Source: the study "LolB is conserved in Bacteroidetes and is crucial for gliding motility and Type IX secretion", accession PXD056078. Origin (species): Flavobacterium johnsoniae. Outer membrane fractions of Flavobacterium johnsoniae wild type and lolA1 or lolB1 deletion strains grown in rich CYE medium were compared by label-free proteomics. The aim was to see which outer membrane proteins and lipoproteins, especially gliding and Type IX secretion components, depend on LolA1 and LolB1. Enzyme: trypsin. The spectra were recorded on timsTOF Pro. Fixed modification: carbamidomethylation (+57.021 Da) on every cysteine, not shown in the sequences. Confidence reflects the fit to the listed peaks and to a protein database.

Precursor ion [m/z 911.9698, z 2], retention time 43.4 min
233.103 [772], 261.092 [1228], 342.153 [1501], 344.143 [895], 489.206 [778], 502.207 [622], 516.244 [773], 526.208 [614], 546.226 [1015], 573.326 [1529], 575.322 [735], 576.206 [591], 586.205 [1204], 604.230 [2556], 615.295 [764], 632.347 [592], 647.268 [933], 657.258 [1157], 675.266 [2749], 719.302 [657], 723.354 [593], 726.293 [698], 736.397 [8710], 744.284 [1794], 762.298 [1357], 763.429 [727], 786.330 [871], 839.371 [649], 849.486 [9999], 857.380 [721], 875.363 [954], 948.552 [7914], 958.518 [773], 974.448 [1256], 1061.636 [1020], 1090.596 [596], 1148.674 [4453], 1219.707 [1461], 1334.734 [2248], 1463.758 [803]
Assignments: 573.33 is y5, 736.40 is y6 +Y, 849.49 is y7 +I, 948.55 is y8 +V, 1061.64 is y9 +I, 1148.67 is y10 +S, 1219.71 is y11 +A, 1334.73 is y12 +D, 1463.76 is y13 +E, 261.09 is b2 +EM, 489.21 is b4 +VE, 604.23 is b5 +D, 675.27 is b6 +A, 762.30 is b7 +S, 974.45 is b9 +IV, 342.15 is b3-H2O, 657.26 is b6-H2O, 744.28 is b7-H2O, 857.38 is b8-H2O, 647.27 is a6, 344.14 is int(VED)
Possible identities:
1. EMVEDASIVIYQQVAK, probability 99%
Elemental formula: C80H131N19O27S; Monoisotopic mass: 1821.9183 Da; Species: Flavobacterium johnsoniae; Neutral mass: 1821.925 Da; Stretches of unproven order: E1-M2, Q12-K16